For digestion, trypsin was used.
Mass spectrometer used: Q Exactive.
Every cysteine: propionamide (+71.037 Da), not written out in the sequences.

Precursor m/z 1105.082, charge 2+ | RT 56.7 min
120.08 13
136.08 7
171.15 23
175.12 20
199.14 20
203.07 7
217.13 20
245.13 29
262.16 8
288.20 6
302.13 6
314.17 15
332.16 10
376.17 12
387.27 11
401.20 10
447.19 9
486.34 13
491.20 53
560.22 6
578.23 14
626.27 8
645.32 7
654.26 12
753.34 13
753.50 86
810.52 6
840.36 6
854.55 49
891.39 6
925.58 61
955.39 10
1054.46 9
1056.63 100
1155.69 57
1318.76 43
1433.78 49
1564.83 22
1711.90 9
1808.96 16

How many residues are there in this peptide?
It has 20 residues.

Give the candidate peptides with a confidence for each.
VVDSPFMDYVMATPGIVVLR
ID confidence: 90%

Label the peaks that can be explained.
175.12 (y1) | 288.20 (y2) | 387.27 (y3) | 486.34 (y4) | 753.50 (y7) | 854.55 (y8) | 925.58 (y9) | 1056.63 (y10) | 1155.69 (y11) | 1318.76 (y12) | 1433.78 (y13) | 1564.83 (y14) | 1711.90 (y15) | 1808.96 (y16) | 199.14 (b2) | 314.17 (b3) | 401.20 (b4) | 645.32 (b6) | 891.39 (b8) | 1054.46 (b9) | 171.15 (a2) | 203.07 (DS internal) | 217.13 (PF-CO internal) | 245.13 (PF internal) | 302.13 (VDS internal) | 332.16 (SPF internal) | 376.17 (PFM internal) | 447.19 (DSPF internal) | 491.20 (PFMD internal) | 654.26 (PFMDY internal) | 120.08 (imm F) | 136.08 (imm Y)

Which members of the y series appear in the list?
y1, y2, y3, y4, y7, y8, y9, y10, y11, y12, y13, y14, y15 and y16.

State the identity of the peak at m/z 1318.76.
The ion at m/z 1318.76 is y12, corresponding to the last 12 residues (YVMATPGIVVLR), charge 1+.

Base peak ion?
The m/z 1056.63 peak is y10, meaning the last 10 residues (MATPGIVVLR), charge 1+.

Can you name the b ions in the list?
b2, b3, b4, b6, b8 and b9.